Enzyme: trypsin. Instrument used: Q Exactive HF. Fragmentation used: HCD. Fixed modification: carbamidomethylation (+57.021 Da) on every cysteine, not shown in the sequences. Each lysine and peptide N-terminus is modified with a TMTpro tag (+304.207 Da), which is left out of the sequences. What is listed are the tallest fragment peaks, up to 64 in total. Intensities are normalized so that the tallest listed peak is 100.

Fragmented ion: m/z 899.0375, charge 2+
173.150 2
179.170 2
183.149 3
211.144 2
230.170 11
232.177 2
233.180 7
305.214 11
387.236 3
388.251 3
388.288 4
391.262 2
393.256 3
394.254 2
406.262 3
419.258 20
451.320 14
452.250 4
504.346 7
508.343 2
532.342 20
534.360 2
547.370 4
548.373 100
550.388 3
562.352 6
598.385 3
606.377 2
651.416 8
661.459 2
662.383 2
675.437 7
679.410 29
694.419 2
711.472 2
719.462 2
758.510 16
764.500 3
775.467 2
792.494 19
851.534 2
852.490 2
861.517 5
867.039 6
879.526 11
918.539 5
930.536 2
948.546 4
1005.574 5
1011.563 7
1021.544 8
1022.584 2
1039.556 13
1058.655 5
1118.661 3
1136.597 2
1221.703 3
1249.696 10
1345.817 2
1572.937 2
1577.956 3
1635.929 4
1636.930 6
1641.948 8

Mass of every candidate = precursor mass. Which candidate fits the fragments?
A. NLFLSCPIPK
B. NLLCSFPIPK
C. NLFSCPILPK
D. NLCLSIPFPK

(A)
Ion types: b and y; matched: 14 for A, 9 for B, 9 for C and 7 for D.

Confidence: 0.99
Interpreted peaks: 451.32 = y1, 548.37 = y2, 661.46 = y3, 758.51 = y4, 918.54 = y5, 1005.57 = y6, 1118.66 = y7, 419.26 = b1, 532.34 = b2, 679.41 = b3, 792.49 = b4, 879.53 = b5, 1039.56 = b6, 1249.70 = b8, 662.38 = b3-NH3, 775.47 = b4-NH3, 861.52 = b5-H2O, 1021.54 = b6-H2O, 391.26 = a1, 504.35 = a2, 651.42 = a3, 764.50 = a4, 851.53 = a5, 1011.56 = a6, 1221.70 = a8, 183.15 = PI-CO internal, 211.14 = PI internal, 305.21 = whole tag